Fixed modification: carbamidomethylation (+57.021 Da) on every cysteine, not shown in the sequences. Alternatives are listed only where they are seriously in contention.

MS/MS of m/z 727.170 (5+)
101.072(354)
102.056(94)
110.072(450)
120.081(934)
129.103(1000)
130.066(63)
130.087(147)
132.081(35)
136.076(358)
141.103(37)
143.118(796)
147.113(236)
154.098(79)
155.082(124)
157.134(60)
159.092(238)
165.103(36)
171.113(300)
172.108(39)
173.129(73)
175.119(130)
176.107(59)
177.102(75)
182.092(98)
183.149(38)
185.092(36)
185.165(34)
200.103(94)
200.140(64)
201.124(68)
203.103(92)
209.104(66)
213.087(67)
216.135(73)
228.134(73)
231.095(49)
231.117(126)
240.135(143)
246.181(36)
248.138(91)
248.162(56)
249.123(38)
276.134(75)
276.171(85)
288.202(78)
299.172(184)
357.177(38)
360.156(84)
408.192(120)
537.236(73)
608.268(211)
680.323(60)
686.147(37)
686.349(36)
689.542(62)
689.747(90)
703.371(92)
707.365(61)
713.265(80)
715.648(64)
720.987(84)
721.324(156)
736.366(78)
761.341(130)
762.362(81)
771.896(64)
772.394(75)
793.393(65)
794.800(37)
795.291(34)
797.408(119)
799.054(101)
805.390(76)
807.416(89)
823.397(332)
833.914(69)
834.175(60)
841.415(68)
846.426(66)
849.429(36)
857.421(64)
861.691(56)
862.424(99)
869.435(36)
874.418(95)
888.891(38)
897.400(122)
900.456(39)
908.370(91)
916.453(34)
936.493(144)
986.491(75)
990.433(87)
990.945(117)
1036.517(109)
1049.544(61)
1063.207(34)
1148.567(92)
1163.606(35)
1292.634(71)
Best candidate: AVQFTEEKLGQAEKTELDAHLENLLSKAECTK selected as M+1 - toss-up, 50% / AVQFTEEKLGQ[Deamidated]AEKTELDAHLENLLSKAECTK - toss-up, 40%
Measured neutral mass: 3630.814 Da (M+1 peak)
Ion assignments (first sequence):
y(1)-H2O 129.10
immonium F 120.08
a(2) 143.12
immonium H 110.07
immonium Q 101.07
y(7) 823.40
b(2) 171.11
y(1) 147.11
y(5) 608.27
b(3) 299.17
y(1)-NH3 130.09
y(8) 936.49
y(3) 408.19
y(18) 2+ 1036.52
y(23) 3+ 862.42
immonium E 102.06
internal QA 200.10
y(12) 2+ 703.37
internal QF-CO 248.14
y(14) 2+ 807.42
y(6) 736.37
y(7)-H2O 805.39
y(13) 2+ iso1 772.39
internal QF 276.13
internal VQ 228.13
y(4) 537.24
internal LS-CO 173.13
internal SK 216.14
y(11) 1292.63
internal LS 201.12
internal AH 209.10
internal KA 200.14
y(13) 2+ 771.90
b(13)-H2O 2+ 707.37
y(2) 248.16
internal QA-CO 172.11
internal LEN 357.18
internal FT 249.12
y(10) 1163.61
b(8)-NH3 916.45

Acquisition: Species of origin: Homo sapiens. Conditions of this sample: material: peripheral blood mononuclear cells; treatment: inflammatory stimulation; extract: cytoplasmic protein fraction; method: Q Exactive, shotgun LC-MS/MS. Protease: trypsin. Frag. method: HCD.